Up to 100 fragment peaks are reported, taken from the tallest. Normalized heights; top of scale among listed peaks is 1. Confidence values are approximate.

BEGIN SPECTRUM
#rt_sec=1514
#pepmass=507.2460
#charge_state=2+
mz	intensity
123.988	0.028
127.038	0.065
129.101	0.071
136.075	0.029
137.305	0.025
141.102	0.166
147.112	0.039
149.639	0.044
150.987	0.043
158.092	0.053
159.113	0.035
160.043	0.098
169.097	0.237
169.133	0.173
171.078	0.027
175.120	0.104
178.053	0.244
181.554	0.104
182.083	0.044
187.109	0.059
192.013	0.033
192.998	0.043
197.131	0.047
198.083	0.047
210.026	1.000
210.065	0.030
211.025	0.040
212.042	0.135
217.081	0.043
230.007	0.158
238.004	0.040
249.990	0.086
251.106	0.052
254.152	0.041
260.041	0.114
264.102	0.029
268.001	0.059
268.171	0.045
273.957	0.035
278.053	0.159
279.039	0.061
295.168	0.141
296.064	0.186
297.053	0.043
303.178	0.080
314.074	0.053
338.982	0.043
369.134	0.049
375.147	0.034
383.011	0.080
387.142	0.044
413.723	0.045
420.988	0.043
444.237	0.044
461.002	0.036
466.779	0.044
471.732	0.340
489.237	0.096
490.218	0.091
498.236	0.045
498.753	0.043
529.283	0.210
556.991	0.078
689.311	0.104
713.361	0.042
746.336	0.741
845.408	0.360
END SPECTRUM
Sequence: APVGC[+57.0215]PEGAR
Assignment confidence: high
Mods: carbamidomethylation on C5
Calculated monoisotopic mass: 1012.4760 Da
Precursor mass error: +1.4 ppm
Intensity explained: 36%
Bonds covered: 7 of 9
Source protein: Mucin-5AC (MUC5AC, P98088)
Location: 5353-5362
Taxon: Homo sapiens
Precursor neutral mass: 1012.477 Da
Residues the ladder does not order: P6-E7, G8-A9
Matched peaks:
175.120 → y1
303.178 → y3
529.283 → y5
689.311 → y6
746.336 → y7
845.408 → y8
471.732 → y9++
169.097 → b2
268.171 → b3
158.092 → y1-NH3
141.102 → a2
498.236 → p-H2O++
254.152 → int. PVG

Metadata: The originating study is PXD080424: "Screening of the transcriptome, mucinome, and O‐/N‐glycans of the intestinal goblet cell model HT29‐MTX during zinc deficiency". The sample is from Homo sapiens. The digest was prepared with trypsin. Acquisition: HCD on Orbitrap Eclipse.